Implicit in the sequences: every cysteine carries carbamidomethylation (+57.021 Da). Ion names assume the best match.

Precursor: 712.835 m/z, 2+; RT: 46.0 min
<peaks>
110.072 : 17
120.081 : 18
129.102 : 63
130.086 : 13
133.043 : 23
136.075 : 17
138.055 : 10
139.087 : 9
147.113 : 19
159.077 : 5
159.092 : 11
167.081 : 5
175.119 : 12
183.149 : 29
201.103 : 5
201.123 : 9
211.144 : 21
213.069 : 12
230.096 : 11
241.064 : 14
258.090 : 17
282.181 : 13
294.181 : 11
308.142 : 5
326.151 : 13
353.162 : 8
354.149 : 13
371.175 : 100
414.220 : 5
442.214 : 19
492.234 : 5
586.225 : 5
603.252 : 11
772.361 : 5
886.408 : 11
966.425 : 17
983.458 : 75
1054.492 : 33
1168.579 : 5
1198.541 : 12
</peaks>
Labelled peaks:
147.11,y1 +K
294.18,y2 +F
772.36,y6
886.41,y7 +N
983.46,y8 +P
492.23,y8²⁺
1054.49,y9 +A
258.09,b2 +CP
371.18,b3 +I
442.21,b4 +A
129.10,y1-H2O
130.09,y1-NH3
966.43,y8-NH3
353.16,b3-H2O
133.04,a1
230.10,a2
414.22,a4
183.15,internal PI-CO
211.14,internal PI
282.18,internal PIA
603.25,internal PNNNY
120.08,Imm-F
136.08,Imm-Y
ID: CPIAPNNNYSFK (confidence 99%)
Modified residues: only the fixed ones
Elemental formula: C63H93N17O19S
Calculated monoisotopic mass: 1423.6554 Da
Explained intensity: 77%
Cleavages seen: 7 of 11
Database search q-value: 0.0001
Observed mass: 1423.655 Da

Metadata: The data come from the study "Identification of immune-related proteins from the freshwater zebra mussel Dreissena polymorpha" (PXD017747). This one is from Dreissena polymorpha. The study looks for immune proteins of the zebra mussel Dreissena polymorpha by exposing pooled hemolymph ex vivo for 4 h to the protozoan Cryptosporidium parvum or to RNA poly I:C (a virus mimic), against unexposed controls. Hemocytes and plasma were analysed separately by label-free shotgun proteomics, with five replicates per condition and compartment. Digest: trypsin. The mass spectrometer used for acquisition was Q Exactive HF.